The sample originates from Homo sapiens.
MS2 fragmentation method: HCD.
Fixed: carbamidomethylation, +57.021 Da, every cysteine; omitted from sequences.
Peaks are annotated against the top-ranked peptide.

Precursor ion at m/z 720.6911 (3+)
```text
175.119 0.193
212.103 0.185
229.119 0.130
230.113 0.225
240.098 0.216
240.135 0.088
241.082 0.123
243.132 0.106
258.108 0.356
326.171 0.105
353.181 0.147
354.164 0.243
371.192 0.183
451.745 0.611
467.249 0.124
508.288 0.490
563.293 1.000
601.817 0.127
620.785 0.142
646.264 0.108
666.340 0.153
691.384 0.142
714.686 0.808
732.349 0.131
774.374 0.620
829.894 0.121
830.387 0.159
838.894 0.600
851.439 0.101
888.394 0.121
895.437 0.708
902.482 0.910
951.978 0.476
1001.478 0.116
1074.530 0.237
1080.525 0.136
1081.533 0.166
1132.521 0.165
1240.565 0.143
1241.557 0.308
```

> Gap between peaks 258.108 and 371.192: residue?
Gap 113.084: leucine or isoleucine (L/I), residue mass 113.084.

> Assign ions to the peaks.
- y(1), 175.119
- PN internal, 212.103
- a(2), 230.113
- b(2)-H2O, 240.098
- b(2)-NH3, 241.082
- EI internal, 243.132
- b(2), 258.108
- b(3)-H2O, 353.181
- b(3)-NH3, 354.164
- b(3), 371.192
- y(8)++, 451.745
- b(4)-NH3, 467.249
- y(5), 563.293
- y(11)++, 601.817
- b(11)-H2O++, 620.785
- y(12)++, 666.340
- y(6), 691.384
- parent-H2O+++, 714.686
- y(14)++, 774.374
- y(15)-H2O++, 829.894
- y(15)-NH3++, 830.387
- y(15)++, 838.894
- y(16)++, 895.437
- y(8), 902.482
- y(17)++, 951.978
- y(10), 1074.530
- parent++, 1080.525
- b(11)-H2O, 1240.565
- b(11)-NH3, 1241.557

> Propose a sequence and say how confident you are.
QEILESEEKGDPNKPSGFR [firm]

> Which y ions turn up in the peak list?
y1, y5, y6, y8, y10, y11, y12, y14, y15, y16 and y17.

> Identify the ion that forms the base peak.
The ion y(5) gives the peak at m/z 563.293; it corresponds to the last 5 residues (PSGFR), charge 1+.

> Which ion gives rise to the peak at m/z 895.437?
Assignment for m/z 895.437: y(16)++, i.e. the last 16 residues (LESEEKGDPNKPSGFR), charge 2+.

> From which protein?
PDZ and LIM domain protein 1 (PDLIM1, O00151), residues 220 to 238.